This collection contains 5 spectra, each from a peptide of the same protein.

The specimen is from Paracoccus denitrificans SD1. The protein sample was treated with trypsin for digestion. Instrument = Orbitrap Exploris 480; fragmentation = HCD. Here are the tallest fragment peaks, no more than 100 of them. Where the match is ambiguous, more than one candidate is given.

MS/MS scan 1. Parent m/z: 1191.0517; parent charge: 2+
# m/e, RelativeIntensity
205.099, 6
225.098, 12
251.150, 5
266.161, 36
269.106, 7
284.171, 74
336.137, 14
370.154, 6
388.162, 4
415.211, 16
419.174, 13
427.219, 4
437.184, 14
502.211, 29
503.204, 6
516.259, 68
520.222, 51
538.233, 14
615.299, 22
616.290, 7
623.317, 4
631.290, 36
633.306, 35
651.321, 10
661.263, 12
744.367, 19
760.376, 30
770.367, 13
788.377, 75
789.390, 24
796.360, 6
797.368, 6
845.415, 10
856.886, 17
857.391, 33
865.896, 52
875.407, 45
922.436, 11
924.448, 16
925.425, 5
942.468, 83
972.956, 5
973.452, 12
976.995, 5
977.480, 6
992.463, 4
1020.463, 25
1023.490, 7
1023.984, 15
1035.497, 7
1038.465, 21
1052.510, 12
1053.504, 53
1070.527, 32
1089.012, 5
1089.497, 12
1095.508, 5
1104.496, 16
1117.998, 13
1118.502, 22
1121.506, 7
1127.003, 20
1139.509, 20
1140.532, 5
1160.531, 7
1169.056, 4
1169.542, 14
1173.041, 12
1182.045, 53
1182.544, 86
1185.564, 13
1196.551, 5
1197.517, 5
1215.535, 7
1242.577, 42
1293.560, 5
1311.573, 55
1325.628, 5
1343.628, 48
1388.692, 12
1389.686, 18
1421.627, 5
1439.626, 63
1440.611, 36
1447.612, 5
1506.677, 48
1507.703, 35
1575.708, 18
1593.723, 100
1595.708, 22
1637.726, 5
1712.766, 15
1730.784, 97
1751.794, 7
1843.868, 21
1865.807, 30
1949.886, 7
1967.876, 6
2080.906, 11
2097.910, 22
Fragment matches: b2 at 205.099, internal HS at 225.098, internal IH at 251.150, y2-H2O at 266.161, internal MH at 269.106, y2 at 284.171, b3 at 336.137, internal TMH at 370.154, internal HSY at 388.162, y3 at 415.211, b4-H2O at 419.174, internal PTLD at 427.219, b4 at 437.184, y4 at 516.259, b5-H2O at 520.222, b5 at 538.233, y5 at 631.290, b6-H2O at 633.306, b6 at 651.321, y6 at 744.367, a7 at 760.376, b7-H2O at 770.367, b7 at 788.377, y14²⁺ at 797.368, y7 at 845.415, y15-H2O²⁺ at 856.886, b8-H2O at 857.391, y15²⁺ at 865.896, b8 at 875.407, y16²⁺ at 922.436, y8-H2O at 924.448, y8 at 942.468, y17²⁺ at 972.956, b9-H2O at 1020.463, y18²⁺ at 1023.490, y18²⁺ iso1 at 1023.984, b9 at 1038.465, y9-H2O at 1052.510, y9-NH3 at 1053.504, y9 at 1070.527, y19²⁺ at 1089.012, b20²⁺ at 1117.998, b20²⁺ iso1 at 1118.502, b10-H2O at 1121.506, b10 at 1139.509, precursor-H2O²⁺ at 1182.045, precursor-NH3²⁺ at 1182.544, y10 at 1185.564, b11 at 1196.551, y11 at 1242.577, b12-H2O at 1293.560, b12 at 1311.573, y12-H2O at 1325.628, y12 at 1343.628, b13-H2O at 1421.627, b13 at 1439.626, y13 at 1506.677, y14-H2O at 1575.708, y14 at 1593.723, b15 at 1637.726, y15-H2O at 1712.766, y15 at 1730.784, y16 at 1843.868, b17 at 1865.807, b18-NH3 at 1949.886, b19-NH3 at 2080.906, b19 at 2097.910
Ranked matches:
- GFMTTIHSYTGDQPTLDTMHK | 0.99

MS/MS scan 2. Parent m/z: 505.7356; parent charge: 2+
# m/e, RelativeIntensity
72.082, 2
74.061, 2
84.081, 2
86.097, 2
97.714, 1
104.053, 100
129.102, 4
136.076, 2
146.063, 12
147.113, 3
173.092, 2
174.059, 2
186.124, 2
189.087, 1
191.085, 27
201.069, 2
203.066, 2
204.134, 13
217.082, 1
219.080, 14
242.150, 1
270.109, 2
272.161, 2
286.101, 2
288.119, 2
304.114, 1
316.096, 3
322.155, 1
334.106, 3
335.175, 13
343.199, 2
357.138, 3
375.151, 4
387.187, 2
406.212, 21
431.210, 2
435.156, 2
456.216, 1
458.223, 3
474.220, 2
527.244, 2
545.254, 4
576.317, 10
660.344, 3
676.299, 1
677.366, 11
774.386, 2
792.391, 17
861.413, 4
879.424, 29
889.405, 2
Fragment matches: imm V at 72.082, imm T at 74.061, imm K-NH3 at 84.081, imm M at 104.053, y1-H2O at 129.102, y1 at 147.113, internal TA at 173.092, y2-H2O at 186.124, internal DT-CO at 189.087, a2 at 191.085, b2-H2O at 201.069, internal SD at 203.066, y2 at 204.134, internal DT at 217.082, b2 at 219.080, internal AVA at 242.150, internal DTA-H2O at 270.109, internal TAV at 272.161, internal SDT-H2O at 286.101, internal DTA at 288.119, internal SDT at 304.114, b3-H2O at 316.096, b3 at 334.106, y3 at 335.175, internal TAVA at 343.199, internal SDTA at 375.151, internal DTAV at 387.187, y4 at 406.212, y9-H2O²⁺ at 431.210, b4 at 435.156, y6 at 576.317, y7-NH3 at 660.344, b7 at 676.299, y7 at 677.366, y8-H2O at 774.386, y8 at 792.391, y9-H2O at 861.413, y9 at 879.424
Ranked matches:
- MSDTAVAMGK | 0.99

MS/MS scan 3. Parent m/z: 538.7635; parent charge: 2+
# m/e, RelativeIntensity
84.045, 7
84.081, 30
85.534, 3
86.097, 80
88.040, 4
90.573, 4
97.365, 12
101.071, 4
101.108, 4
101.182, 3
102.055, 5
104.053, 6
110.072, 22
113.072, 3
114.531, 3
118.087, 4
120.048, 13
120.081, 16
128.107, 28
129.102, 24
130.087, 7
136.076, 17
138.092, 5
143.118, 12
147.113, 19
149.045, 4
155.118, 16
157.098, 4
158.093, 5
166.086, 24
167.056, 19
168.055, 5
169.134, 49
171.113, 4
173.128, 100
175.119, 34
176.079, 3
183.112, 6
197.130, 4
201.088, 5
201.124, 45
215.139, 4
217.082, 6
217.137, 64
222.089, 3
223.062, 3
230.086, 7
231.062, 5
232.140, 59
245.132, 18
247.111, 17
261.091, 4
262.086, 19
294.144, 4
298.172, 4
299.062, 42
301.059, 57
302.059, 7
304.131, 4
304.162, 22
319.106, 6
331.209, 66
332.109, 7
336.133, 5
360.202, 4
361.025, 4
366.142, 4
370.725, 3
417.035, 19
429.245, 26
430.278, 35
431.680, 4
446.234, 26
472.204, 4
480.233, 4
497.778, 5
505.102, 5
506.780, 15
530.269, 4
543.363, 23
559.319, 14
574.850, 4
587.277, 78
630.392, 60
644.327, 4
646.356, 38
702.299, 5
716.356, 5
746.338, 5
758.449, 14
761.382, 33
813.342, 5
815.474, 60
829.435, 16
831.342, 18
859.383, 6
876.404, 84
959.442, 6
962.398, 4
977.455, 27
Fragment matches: imm L/I at 86.097, imm D at 88.040, y1-NH3 at 158.093, a2 at 173.128, y1 at 175.119, b2-H2O at 183.112, b2 at 201.124, y2 at 232.140, y3 at 331.209, internal TDD at 332.109, y4 at 446.234, y5 at 559.319, y6 at 646.356, y7 at 761.382, y8-NH3 at 859.383, y8 at 876.404, y9-H2O at 959.442, y9 at 977.455
Ranked matches:
- VTDDSIDVGR | 0.99
Likely co-fragmented peptide: GGM[+15.9949]GQSIVVGR (2+, m/z 538.78): b3 at 262.086, b4 at 319.106, y4 at 430.278, y5 at 543.363, y6 at 630.392, y7 at 758.449, y8 at 815.474

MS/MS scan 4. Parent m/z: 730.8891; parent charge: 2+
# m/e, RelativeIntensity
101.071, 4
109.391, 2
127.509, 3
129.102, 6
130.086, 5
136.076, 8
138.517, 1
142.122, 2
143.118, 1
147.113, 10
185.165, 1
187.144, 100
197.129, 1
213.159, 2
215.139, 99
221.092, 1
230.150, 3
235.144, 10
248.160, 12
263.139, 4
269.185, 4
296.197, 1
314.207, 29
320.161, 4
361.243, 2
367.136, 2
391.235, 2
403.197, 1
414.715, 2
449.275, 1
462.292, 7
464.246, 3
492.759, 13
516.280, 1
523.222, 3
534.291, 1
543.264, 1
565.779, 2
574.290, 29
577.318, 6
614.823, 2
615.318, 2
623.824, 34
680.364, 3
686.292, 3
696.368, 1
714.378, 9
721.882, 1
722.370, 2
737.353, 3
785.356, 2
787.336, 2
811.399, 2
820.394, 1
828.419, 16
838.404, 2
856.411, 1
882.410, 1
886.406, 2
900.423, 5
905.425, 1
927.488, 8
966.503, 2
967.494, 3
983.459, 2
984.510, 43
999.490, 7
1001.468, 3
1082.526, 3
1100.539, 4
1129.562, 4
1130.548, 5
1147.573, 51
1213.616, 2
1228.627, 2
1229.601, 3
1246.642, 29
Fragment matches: y1-H2O at 129.102, y1-NH3 at 130.086, imm Y at 136.076, y1 at 147.113, internal IV-CO at 185.165, a2 at 187.144, b2-H2O at 197.129, internal IV at 213.159, b2 at 215.139, internal YG at 221.092, y2-H2O at 230.150, internal VY-CO at 235.144, y2 at 248.160, internal VY at 263.139, b3-H2O at 296.197, b3 at 314.207, internal VYG at 320.161, y3 at 361.243, internal NHD at 367.136, y7²⁺ at 414.715, y4 at 462.292, y8²⁺ at 464.246, y9²⁺ at 492.759, b5-H2O at 516.280, b5 at 534.291, y10-NH3²⁺ at 565.779, y10²⁺ at 574.290, y5 at 577.318, y11-H2O²⁺ at 614.823, y11²⁺ at 623.824, y12²⁺ at 680.364, y6-H2O at 696.368, y6 at 714.378, precursor-H2O²⁺ at 721.882, precursor-NH3²⁺ at 722.370, y7-NH3 at 811.399, y7 at 828.419, y8 at 927.488, y9-H2O at 966.503, y9 at 984.510, b9 at 999.490, b10-H2O at 1082.526, b10 at 1100.539, y10-H2O at 1129.562, y10-NH3 at 1130.548, y10 at 1147.573, b11 at 1213.616, y11-H2O at 1228.627, y11 at 1246.642
Ranked matches:
- TIVYGVNHDTLTK | 0.99

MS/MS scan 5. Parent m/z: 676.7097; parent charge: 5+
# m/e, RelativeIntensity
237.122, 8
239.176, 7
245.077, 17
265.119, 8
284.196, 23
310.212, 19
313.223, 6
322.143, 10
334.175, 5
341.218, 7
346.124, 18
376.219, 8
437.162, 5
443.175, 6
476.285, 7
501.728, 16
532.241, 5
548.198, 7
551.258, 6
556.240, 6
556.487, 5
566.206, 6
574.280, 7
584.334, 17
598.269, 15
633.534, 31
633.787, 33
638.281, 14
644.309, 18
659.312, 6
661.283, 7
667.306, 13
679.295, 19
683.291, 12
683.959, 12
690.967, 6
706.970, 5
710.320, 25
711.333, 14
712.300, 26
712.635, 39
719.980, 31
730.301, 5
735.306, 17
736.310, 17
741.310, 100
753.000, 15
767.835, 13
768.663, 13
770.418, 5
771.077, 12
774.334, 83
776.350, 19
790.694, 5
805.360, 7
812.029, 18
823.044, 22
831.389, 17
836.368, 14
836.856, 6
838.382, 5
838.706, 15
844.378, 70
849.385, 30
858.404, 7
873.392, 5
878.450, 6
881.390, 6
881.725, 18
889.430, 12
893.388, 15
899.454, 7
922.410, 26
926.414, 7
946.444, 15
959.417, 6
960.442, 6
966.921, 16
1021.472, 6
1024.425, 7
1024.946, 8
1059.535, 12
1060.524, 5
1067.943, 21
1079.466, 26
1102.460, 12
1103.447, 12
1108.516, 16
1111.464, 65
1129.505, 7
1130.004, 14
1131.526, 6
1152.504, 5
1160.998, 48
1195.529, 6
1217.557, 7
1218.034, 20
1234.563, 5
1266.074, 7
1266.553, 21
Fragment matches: y4-H2O²⁺ at 237.122, internal DE at 245.077, internal YT at 265.119, b3 at 284.196, internal PLV at 310.212, a4 at 313.223, internal LGY at 334.175, b4 at 341.218, internal TDE at 346.124, y3 at 376.219, internal TDEP at 443.175, y5-CH4SO at 574.280, y10²⁺ at 598.269, y5 at 638.281, y17³⁺ at 683.291, y12²⁺ at 710.320, y18³⁺ at 712.300, y18³⁺ iso1 at 712.635, y19³⁺ at 741.310, y13²⁺ at 767.835, y20³⁺ at 774.334, y21³⁺ at 812.029, b8-H2O at 831.389, y14²⁺ at 836.368, y22³⁺ at 844.378, y7-CH4SO at 858.404, y15²⁺ at 893.388, y7 at 922.410, b9 at 946.444, y25³⁺ at 959.417, y16²⁺ at 966.921, y8 at 1021.472, y17²⁺ at 1024.425, b10 at 1059.535, y18²⁺ at 1067.943, y19-CH4SO²⁺ at 1079.466, y19-H2O²⁺ at 1102.460, y9 at 1108.516, y19²⁺ at 1111.464, y20²⁺ at 1160.998, y10 at 1195.529, y22²⁺ at 1266.074
Ranked matches:
- GILGYTDEPLVSSDFNHDSHSSVFHM[+15.9949]DQTK | 0.99

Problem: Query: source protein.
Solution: Glyceraldehyde-3-phosphate dehydrogenase (Pden_4465, A1BAI5).

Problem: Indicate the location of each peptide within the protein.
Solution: VTDDSIDVGR (62-71), TIVYGVNHDTLTK (129-141), GFMTTIHSYTGDQPTLDTMHK (172-192), GILGYTDEPLVSSDFNHDSHSSVFHMDQTK (270-299), MSDTAVAMGK (322-331).

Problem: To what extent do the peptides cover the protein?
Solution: Sequence coverage is 25% (84 of 333 residues).